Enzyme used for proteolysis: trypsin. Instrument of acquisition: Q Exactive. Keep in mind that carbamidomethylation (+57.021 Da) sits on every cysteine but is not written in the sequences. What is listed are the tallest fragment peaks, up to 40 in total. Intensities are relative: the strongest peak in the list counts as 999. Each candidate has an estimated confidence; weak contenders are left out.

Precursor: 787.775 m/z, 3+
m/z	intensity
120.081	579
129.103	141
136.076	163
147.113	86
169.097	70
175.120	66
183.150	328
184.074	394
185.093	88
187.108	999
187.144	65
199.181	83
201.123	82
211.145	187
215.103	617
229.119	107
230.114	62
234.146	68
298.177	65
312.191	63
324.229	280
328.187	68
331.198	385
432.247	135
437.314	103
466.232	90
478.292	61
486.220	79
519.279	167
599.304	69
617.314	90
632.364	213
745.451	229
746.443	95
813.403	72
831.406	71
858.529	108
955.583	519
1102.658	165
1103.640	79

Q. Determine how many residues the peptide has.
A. It contains 22 residues.

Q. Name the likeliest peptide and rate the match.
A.
  DVIDSTSLLTTLFPILISTPSK: 99%

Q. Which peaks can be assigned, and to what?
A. 187.108 (a2) | 215.103 (b2) | 120.081 (immonium F) | 955.583 (y9) | 331.198 (y3) | 183.150 (int PI-CO) | 324.229 (int PIL) | 745.451 (y7) | 632.364 (y6) | 211.145 (int PI) | 519.279 (y5) | 1102.658 (y10) | 129.103 (y1-H2O) | 432.247 (y4) | 858.529 (y8) | 229.119 (int ID) | 437.314 (int PILI) | 185.093 (int PS) | 147.113 (y1) | 201.123 (int SL) | 813.403 (b8-H2O) | 831.406 (b8) | 234.146 (y2) | 328.187 (b3) | 478.292 (y9^2)

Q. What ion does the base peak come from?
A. The annotation at m/z 187.108 is a2, which stands for the first 2 residues (DV), charge 1+, minus CO.

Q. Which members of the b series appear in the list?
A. b2, b3 and b8.

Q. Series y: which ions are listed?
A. y1, y2, y3, y4, y5, y6, y7, y8, y9 and y10.

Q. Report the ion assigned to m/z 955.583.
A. Identity of m/z 955.583: y9 - the last 9 residues (PILISTPSK), charge 1+.